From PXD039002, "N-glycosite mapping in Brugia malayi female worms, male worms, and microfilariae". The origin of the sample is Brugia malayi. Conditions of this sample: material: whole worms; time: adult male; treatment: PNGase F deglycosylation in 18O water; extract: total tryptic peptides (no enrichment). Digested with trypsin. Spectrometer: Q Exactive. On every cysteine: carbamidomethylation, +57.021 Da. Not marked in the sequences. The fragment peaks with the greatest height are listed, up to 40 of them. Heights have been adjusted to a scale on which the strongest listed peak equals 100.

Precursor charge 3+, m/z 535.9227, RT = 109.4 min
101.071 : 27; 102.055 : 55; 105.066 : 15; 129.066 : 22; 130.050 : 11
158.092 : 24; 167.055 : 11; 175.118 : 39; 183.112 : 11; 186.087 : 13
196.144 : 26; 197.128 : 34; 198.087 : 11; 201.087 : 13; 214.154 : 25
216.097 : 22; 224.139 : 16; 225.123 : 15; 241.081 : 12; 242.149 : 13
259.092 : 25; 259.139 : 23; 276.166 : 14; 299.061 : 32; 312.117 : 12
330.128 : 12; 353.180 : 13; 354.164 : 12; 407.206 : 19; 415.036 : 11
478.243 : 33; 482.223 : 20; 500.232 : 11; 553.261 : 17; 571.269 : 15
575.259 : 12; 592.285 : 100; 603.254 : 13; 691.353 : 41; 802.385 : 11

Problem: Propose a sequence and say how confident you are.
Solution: {"QIEEAESQVNAMTR": "very strong, 99%"}

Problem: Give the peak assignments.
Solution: y1 = 175.118, y2 = 276.166, y3 = 407.206, y4 = 478.243, y5 = 592.285, y6 = 691.353, b2 = 242.149, b4 = 500.232, b5 = 571.269, y1-NH3 = 158.092, y2-NH3 = 259.139, y5-NH3 = 575.259, y7-NH3 = 802.385, b2-H2O = 224.139, b2-NH3 = 225.123, b3-H2O = 353.180, b3-NH3 = 354.164, b4-H2O = 482.223, b5-H2O = 553.261, a1 = 101.071, a2 = 214.154, int(NA) = 186.087, int(SQ-H2O) = 198.087, int(EA) = 201.087, int(SQ) = 216.097, int(EE-H2O) = 241.081, int(EE) = 259.092, int(EEA-H2O) = 312.117, int(EEA) = 330.128, imm(E) = 102.055